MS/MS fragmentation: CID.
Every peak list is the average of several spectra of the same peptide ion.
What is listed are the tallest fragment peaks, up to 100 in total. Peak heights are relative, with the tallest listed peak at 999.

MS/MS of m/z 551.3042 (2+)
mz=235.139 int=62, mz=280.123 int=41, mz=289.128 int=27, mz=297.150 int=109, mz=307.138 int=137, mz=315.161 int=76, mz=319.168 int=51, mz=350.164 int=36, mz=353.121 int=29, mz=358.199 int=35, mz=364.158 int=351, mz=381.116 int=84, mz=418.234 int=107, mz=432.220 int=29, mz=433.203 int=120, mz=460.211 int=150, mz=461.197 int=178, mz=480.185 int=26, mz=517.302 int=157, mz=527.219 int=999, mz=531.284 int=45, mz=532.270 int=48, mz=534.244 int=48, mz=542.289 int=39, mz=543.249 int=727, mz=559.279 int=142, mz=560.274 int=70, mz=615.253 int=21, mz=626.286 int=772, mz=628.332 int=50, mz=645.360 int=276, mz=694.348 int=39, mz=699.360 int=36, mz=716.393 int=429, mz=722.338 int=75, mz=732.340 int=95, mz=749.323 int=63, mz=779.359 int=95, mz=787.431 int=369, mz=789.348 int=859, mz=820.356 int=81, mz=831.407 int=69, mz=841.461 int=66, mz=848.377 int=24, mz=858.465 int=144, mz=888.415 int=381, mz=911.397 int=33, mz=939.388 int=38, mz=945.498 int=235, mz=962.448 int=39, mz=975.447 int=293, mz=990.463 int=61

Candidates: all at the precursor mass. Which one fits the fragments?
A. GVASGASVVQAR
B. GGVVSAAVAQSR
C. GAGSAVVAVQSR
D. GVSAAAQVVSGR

D
For the b and y ions, the match counts are 3 for A, 1 for B, 1 for C and 9 for D.

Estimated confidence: firm, 99%
Fragment matches: 297.15 = b4-H2O; 315.16 = b4; 319.17 = y3; 418.23 = y4; 517.30 = y5; 542.29 = p-H2O^2; 628.33 = y6-NH3; 645.36 = y6; 716.39 = y7; 787.43 = y8; 858.47 = y9; 945.50 = y10